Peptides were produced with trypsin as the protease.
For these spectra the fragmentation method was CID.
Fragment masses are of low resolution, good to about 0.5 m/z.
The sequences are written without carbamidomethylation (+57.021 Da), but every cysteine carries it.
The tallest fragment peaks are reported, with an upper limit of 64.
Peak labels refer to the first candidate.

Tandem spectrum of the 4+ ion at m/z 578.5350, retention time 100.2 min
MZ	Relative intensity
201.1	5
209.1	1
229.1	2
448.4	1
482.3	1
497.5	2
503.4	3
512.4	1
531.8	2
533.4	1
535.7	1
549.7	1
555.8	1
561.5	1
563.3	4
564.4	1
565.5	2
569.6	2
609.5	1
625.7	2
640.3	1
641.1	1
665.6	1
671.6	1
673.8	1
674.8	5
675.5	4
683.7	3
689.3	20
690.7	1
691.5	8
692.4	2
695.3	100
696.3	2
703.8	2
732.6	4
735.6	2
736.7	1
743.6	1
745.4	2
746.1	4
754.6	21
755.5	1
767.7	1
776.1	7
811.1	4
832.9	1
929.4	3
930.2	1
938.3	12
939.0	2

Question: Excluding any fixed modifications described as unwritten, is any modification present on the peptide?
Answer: No, none to report.

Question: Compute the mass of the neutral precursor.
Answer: (m/z − 1.00728) × 4 = 2310.111 Da.

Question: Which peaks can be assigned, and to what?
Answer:
- a2, 201.1
- b2, 229.1
- b13³⁺, 503.4
- y5, 563.3
- y5 isotope, 564.4
- y11²⁺, 674.8
- y6, 691.5
- y6 isotope, 692.4
- y18³⁺, 695.3
- b13²⁺, 754.6
- y13²⁺, 776.1
- b14²⁺, 811.1
- y16²⁺, 938.3

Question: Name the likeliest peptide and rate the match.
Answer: DIAHPINSDMRQEIQDAVMK
Confidence: almost certain, 99%

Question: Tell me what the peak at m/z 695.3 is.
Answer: m/z 695.3 represents y18³⁺, namely the last 18 residues (AHPINSDMRQEIQDAVMK), charge 3+.

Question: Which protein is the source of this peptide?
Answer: Putative septation protein SpoVG (spoVG, A6QEF1), residues 59 to 78.